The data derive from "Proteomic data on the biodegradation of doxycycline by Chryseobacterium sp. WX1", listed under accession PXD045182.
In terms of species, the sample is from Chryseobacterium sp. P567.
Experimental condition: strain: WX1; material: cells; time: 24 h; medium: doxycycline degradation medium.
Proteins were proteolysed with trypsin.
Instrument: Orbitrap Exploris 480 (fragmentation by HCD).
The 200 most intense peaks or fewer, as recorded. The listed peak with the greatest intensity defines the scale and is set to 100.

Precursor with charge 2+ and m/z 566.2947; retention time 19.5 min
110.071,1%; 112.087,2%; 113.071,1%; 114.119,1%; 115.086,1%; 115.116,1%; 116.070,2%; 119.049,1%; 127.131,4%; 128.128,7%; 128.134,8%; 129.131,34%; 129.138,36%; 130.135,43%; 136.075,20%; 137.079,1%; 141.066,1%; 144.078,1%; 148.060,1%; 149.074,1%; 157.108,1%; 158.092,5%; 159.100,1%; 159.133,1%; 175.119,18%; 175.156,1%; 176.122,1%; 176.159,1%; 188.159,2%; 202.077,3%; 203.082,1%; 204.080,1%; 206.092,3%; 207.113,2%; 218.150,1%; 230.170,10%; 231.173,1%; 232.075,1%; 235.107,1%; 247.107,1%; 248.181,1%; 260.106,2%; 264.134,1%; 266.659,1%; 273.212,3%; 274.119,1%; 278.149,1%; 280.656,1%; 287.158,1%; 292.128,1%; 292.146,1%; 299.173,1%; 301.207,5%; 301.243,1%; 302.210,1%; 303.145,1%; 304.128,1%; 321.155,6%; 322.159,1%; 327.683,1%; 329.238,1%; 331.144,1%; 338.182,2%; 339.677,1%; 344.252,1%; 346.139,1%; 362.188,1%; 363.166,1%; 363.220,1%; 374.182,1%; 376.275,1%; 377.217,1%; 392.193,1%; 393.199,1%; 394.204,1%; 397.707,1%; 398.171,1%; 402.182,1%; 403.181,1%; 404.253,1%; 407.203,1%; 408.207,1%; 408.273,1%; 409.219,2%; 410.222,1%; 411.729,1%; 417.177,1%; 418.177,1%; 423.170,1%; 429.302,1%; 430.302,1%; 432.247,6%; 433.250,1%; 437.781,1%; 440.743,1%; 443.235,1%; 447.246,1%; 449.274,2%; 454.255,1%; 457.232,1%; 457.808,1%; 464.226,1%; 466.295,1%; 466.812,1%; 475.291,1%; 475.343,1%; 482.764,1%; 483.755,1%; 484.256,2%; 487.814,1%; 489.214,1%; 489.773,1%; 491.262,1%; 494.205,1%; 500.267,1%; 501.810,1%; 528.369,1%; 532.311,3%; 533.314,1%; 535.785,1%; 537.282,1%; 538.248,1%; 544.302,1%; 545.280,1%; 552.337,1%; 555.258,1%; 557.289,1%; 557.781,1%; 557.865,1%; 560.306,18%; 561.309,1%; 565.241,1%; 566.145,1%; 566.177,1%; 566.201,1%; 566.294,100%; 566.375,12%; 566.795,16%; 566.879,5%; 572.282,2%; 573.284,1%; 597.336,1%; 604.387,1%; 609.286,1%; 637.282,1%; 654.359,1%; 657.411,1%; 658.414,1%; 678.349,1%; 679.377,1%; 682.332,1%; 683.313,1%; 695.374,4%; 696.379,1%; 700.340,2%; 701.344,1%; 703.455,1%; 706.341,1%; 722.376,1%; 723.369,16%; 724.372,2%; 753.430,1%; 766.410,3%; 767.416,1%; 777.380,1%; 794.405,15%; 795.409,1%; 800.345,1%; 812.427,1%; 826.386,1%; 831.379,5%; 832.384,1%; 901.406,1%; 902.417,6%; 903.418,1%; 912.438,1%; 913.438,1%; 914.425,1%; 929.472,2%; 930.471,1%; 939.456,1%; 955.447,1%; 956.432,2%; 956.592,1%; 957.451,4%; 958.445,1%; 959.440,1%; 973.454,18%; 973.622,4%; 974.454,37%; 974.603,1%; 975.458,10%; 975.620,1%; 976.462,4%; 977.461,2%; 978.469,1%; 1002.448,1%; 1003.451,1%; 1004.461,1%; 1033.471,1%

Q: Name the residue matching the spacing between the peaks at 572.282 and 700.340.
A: The gap comes to 128.058. The residue that fits is glutamine (Q), residue mass 128.059.

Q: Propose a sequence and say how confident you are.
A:
1. (tmt)-AMQYAYR (secure, 99%)

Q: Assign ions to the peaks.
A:
112.09	immonium R-NH3
127.13	reporter
128.13	reporter
128.13	reporter
129.13	reporter
129.14	reporter
130.14	reporter
136.08	immonium Y
137.08	immonium Y iso1
157.11	y1-H2O
158.09	y1-NH3
175.12	y1
176.12	y1 iso1
207.11	internal YA-CO
230.17	whole tag
231.17	whole tag iso1
235.11	internal YA
260.11	internal MQ
264.13	internal QY-CO
273.21	a1
292.13	internal QY
301.21	b1
302.21	b1 iso1
321.16	y2-NH3
322.16	y2-NH3 iso1
338.18	y2
363.17	internal QYA
392.19	y3-NH3
393.20	y3-NH3 iso1
398.17	internal YAY
404.25	a2
409.22	y3
410.22	y3 iso1
423.17	internal MQY
432.25	b2
433.25	b2 iso1
494.21	internal MQYA
532.31	a3
533.31	a3 iso1
555.26	y4-NH3
557.29	p-H2O++
557.78	p-NH3++
560.31	b3
561.31	b3 iso1
566.29	p++
566.80	p++ iso1
572.28	y4
573.28	y4 iso1
683.31	y5-NH3
695.37	a4
696.38	a4 iso1
700.34	y5
701.34	y5 iso1
706.34	b4-NH3
723.37	b4
724.37	b4 iso1
766.41	a5
767.42	a5 iso1
777.38	b5-NH3
794.41	b5
795.41	b5 iso1
831.38	y6
832.38	y6 iso1
939.46	b6-H2O

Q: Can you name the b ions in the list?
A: b1, b2, b3, b4 and b5.

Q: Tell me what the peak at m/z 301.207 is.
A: Peak at m/z 301.207, assigned b1: the first residue (A), charge 1+.